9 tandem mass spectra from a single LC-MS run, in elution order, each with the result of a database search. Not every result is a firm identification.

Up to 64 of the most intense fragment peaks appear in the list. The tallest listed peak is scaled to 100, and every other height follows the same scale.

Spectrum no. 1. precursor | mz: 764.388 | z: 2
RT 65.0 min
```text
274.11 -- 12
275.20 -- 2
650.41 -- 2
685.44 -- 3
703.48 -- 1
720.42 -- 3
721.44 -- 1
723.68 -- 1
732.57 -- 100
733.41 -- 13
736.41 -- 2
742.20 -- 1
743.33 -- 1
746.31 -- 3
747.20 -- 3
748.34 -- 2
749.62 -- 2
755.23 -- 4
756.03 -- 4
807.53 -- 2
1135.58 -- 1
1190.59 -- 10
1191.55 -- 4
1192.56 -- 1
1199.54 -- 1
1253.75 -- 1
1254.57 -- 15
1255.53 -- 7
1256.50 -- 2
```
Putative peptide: (+229.16)-VNLEM(+15.99)SGYDVR (weak, 60%)
Ion assignments:
274.11 → y2+
685.44 → b4+
755.23 → precursor-H2O++
1254.57 → b9+
1255.53 → b9+ isotope

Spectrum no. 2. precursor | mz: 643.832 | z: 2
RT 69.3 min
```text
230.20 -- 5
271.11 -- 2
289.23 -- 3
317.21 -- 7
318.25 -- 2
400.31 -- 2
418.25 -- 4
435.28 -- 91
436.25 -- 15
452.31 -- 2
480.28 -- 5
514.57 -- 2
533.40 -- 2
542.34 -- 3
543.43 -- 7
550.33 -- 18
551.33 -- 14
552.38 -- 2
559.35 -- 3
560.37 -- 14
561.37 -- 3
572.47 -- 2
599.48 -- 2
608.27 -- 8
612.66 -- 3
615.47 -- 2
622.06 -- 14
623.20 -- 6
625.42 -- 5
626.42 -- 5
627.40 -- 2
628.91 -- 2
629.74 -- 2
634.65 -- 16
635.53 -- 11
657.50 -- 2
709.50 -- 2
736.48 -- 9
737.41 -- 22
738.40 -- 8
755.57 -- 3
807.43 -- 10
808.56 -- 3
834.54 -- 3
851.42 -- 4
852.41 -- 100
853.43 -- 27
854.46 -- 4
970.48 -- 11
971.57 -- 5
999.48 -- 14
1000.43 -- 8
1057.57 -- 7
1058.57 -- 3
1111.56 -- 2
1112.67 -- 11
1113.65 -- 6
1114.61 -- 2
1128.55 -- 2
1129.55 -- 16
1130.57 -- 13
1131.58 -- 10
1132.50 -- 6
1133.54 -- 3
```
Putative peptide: (+229.16)-SYAGEN(+0.98)FLR (very strong, 99%)
Ion assignments:
289.23 → a1+
317.21 → b1+
418.25 → y3-NH3+
435.28 → y3+
436.25 → y3+ isotope
452.31 → a2+
480.28 → b2+
550.33 → y4+
551.33 → b3+
552.38 → b3+ isotope
608.27 → b4+
634.65 → precursor-H2O++
736.48 → y6+
737.41 → b5+
738.40 → b5+ isotope
807.43 → y7+
808.56 → y7+ isotope
834.54 → b6-H2O+
852.41 → b6+
853.43 → b6+ isotope
970.48 → y8+
999.48 → b7+
1000.43 → b7+ isotope
1112.67 → b8+
1113.65 → b8+ isotope

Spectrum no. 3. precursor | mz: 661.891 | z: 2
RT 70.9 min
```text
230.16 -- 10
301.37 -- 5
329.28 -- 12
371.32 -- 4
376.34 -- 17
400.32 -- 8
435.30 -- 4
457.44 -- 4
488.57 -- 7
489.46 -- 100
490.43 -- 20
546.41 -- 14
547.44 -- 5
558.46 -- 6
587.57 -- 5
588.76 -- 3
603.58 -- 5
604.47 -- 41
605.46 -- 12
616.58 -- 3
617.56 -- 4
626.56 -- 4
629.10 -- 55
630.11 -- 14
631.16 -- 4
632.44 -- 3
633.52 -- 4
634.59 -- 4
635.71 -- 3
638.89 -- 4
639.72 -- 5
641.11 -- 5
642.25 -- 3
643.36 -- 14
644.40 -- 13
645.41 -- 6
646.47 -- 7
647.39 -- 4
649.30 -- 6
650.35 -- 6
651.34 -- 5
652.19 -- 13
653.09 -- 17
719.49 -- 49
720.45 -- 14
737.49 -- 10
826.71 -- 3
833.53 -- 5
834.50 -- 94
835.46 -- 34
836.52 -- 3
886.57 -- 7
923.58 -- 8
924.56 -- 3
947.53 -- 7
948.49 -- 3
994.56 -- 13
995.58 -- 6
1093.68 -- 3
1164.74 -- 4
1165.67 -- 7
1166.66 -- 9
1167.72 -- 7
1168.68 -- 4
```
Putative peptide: (+229.16)-VAGFDN(+0.98)IK(+229.16) (strong, 85%)
Ion assignments:
301.37 → a1+
329.28 → b1+
376.34 → y1+
400.32 → b2+
457.44 → b3+
489.46 → y2+
490.43 → y2+ isotope
604.47 → y3+ or b4+
653.09 → precursor-H2O++
719.49 → y4+
720.45 → y4+ isotope
834.50 → b6+
835.46 → b6+ isotope
923.58 → y6+
924.56 → y6+ isotope
947.53 → b7+
948.49 → b7+ isotope
994.56 → y7+
995.58 → y7+ isotope

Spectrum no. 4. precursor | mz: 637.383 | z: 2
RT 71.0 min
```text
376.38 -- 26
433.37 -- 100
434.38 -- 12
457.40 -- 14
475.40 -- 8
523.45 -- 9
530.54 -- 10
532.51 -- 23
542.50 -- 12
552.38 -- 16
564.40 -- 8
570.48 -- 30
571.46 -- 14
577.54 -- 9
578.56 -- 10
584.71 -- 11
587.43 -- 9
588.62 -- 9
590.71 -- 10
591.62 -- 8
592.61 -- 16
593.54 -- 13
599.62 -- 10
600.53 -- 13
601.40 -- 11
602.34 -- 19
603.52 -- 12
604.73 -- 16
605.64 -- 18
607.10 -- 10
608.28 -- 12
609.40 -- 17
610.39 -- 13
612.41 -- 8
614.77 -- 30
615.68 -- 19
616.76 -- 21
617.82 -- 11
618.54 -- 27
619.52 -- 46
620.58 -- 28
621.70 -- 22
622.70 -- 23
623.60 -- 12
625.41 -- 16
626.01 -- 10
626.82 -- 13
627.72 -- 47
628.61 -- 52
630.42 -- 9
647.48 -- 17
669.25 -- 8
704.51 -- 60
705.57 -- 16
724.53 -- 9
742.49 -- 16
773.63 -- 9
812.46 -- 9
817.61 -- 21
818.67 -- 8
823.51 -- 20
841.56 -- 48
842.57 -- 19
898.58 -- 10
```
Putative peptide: LTELLGDVGK(+229.16) (very strong, 99%)
Ion assignments:
376.38 → y1+
433.37 → y2+
434.38 → y2+ isotope
457.40 → b4+
532.51 → y3+
552.38 → b5-H2O+
570.48 → b5+
571.46 → b5+ isotope
628.61 → precursor-H2O++
630.42 → y4-NH3+
647.48 → y4+
704.51 → y5+
705.57 → y5+ isotope
742.49 → b7+
817.61 → y6+
818.67 → y6+ isotope
823.51 → b8-H2O+
841.56 → b8+
842.57 → b8+ isotope
898.58 → b9+

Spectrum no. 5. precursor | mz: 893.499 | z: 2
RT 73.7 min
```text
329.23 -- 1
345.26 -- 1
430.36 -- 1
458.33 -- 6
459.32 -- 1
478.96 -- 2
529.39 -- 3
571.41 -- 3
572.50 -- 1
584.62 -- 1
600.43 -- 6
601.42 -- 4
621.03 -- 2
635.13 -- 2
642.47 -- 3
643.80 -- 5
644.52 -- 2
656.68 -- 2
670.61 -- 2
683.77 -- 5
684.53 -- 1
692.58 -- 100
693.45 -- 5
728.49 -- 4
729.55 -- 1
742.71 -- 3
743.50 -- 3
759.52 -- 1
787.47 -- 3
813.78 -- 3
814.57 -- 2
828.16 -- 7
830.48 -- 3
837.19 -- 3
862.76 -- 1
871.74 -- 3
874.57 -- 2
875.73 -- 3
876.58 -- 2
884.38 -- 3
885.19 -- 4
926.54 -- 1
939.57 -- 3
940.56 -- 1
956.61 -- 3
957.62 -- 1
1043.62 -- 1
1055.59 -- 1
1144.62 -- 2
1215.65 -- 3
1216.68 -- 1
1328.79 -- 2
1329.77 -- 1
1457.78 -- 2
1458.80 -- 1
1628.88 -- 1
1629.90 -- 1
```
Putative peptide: (+229.16)-VELATGRPN(+0.98)TNTGLL (weak, 55%); else (+229.16)-VELATGRPNTN(+0.98)TGLL (weak, 45%)
These differ only in where the modification sits.
Ion assignments (best match):
329.23 → b1+
430.36 → a2+
458.33 → b2+
459.32 → b2+ isotope
571.41 → b3+
572.50 → b3+ isotope
600.43 → y6-H2O+
642.47 → b4+
692.58 → b11++
743.50 → b5+
830.48 → y8+
939.57 → b7-NH3+
940.56 → b7-NH3+ isotope
956.61 → b7+
957.62 → b7+ isotope
1144.62 → y11+
1215.65 → y12+
1216.68 → y12+ isotope
1457.78 → y14+
1458.80 → y14+ isotope

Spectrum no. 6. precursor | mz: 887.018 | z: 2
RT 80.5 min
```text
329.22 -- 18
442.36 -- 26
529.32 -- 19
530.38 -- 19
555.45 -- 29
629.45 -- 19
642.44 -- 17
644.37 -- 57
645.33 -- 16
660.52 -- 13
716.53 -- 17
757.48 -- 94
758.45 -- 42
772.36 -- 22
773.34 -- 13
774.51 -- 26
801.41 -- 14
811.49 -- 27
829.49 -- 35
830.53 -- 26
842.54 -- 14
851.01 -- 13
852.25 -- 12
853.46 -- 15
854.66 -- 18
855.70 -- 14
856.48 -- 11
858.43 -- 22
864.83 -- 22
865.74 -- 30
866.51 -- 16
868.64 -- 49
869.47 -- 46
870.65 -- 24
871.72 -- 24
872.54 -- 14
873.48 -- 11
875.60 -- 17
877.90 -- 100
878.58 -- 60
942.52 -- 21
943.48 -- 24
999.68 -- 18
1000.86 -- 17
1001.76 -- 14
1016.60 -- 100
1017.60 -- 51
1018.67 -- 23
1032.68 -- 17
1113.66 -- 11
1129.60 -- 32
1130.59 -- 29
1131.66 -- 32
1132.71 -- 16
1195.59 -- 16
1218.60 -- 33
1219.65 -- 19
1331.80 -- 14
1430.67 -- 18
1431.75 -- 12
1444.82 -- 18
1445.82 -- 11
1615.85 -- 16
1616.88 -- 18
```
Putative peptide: (+229.16)-VLLSN(+0.98)LEGTAVTAVR (very strong, 99%)
Ion assignments:
329.22 → b1+
442.36 → b2+
555.45 → b3+
642.44 → b4+
757.48 → b5+
758.45 → b5+ isotope
774.51 → y8+
842.54 → a6+
853.46 → b6-NH3+
877.90 → precursor-H2O++
999.68 → b7+
1016.60 → y10+
1017.60 → y10+ isotope
1113.66 → y11-H2O+
1131.66 → y11+
1132.71 → y11+ isotope
1218.60 → y12+
1219.65 → y12+ isotope
1331.80 → y13+
1444.82 → y14+
1445.82 → y14+ isotope

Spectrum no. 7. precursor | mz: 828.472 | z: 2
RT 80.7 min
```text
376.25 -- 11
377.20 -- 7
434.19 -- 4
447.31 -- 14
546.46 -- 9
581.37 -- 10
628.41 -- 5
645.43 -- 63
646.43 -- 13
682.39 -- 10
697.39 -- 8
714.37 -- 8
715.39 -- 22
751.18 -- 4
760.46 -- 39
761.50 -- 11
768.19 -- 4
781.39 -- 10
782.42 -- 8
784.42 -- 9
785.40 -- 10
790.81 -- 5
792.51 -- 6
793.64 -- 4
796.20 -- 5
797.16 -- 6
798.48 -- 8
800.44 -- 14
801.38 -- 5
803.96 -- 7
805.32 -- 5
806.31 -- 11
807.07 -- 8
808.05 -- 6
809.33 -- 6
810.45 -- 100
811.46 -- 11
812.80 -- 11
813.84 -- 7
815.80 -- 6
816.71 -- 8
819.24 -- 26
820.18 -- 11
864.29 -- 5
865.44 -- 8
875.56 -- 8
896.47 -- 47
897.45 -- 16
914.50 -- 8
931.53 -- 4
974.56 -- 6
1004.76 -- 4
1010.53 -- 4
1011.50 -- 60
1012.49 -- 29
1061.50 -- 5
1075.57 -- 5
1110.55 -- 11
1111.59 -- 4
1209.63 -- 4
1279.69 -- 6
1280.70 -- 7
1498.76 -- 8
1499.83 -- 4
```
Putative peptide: (+229.16)-FGFTVDN(+0.98)VVAK(+229.16) (very strong, 99%)
Ion assignments:
376.25 → y1+
377.20 → b1+
434.19 → b2+
447.31 → y2+
546.46 → y3+
581.37 → b3+
628.41 → y4-NH3+
645.43 → y4+
646.43 → y4+ isotope
682.39 → b4+
760.46 → y5+
761.50 → y5+ isotope
781.39 → b5+
875.56 → y6+
896.47 → b6+
897.45 → b6+ isotope
974.56 → y7+
1011.50 → b7+
1012.49 → b7+ isotope
1075.57 → y8+
1110.55 → b8+
1111.59 → b8+ isotope
1209.63 → b9+
1279.69 → y10+
1280.70 → b10+

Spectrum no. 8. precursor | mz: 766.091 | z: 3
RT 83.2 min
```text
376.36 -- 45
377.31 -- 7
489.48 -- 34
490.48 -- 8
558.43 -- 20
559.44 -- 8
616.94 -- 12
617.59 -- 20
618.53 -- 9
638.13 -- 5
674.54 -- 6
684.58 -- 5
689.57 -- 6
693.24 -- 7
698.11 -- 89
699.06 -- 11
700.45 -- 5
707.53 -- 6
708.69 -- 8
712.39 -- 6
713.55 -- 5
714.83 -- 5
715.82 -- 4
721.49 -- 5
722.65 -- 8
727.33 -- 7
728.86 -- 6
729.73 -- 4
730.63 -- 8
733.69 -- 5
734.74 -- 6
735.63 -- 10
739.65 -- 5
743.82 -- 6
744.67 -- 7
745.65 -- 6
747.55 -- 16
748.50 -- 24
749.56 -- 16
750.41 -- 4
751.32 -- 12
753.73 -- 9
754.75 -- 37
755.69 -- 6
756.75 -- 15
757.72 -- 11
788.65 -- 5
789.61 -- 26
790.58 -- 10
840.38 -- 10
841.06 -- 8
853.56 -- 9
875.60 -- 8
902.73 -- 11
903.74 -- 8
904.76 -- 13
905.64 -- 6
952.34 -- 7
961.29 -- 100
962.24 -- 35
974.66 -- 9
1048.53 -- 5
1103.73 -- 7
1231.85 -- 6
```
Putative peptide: (+229.16)-SQLPGYVEQYLN(+0.98)GQIK(+229.16) (strong, 90%)
Ion assignments:
376.36 → y1+
377.31 → y1+ isotope
489.48 → y2+
490.48 → y2+ isotope
558.43 → b3+
559.44 → b3+ isotope
617.59 → y3+
618.53 → y3+ isotope
674.54 → y4+
698.11 → b10++
712.39 → b5+
754.75 → b11++
789.61 → y5+
790.58 → y5+ isotope
840.38 → b13++
875.60 → b6+
902.73 → y6+
903.74 → y6+ isotope
904.76 → b14++
961.29 → b15++
974.66 → b7+
1103.73 → b8+
1231.85 → b9+

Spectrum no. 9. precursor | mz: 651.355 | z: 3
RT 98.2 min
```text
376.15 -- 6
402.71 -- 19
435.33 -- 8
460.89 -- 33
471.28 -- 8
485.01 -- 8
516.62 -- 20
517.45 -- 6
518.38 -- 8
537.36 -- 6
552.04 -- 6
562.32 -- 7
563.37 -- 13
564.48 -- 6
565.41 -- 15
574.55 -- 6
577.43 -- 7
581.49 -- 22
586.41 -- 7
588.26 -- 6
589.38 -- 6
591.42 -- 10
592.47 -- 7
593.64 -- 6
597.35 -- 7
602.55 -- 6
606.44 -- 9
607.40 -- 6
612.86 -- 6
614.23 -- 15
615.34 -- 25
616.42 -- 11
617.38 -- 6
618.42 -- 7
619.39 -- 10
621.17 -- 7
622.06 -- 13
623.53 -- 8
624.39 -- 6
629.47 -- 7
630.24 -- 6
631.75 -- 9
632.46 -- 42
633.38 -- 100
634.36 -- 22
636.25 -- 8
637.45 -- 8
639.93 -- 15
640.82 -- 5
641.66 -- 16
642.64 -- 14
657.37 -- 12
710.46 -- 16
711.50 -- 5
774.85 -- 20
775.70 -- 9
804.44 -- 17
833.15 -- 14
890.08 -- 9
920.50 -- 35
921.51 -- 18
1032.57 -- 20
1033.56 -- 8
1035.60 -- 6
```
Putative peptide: (+229.16)-QLN(+0.98)AM(+15.99)LDPLFQFLR (strong, 90%); else (+229.16)-Q(+0.98)LNAM(+15.99)LDPLFQFLR (very weak, 5%)
These differ only in where the modification sits.
Ion assignments (best match):
435.33 → y3+
460.89 → y7++
471.28 → b2+
518.38 → y8++
563.37 → y4+
564.48 → y4+ isotope
565.41 → b8++
586.41 → b3+
612.86 → b9-H2O++
622.06 → b9++
657.37 → b4+
710.46 → y5+
711.50 → y5+ isotope
804.44 → b5+
833.15 → b12++
920.50 → y7+
921.51 → y7+ isotope
1032.57 → b7+
1033.56 → b7+ isotope
1035.60 → y8+

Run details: This one is from Synechococcus elongatus PCC 7942 = FACHB-805. The study asks how the circadian clock controls glycogen metabolism in the cyanobacterium Synechococcus elongatus PCC 7942, focusing on rhythmic condensation of glycogen synthase GlgA. Cells collected at dawn and dusk were separated into insoluble pellet and soluble supernatant fractions, and their proteomes were compared by TMT-labelled quantitative proteomics. The sample was digested using trypsin. MS instrument: Orbitrap Fusion Lumos | fragmentation: CID. Fragment tolerance: 0.5 m/z.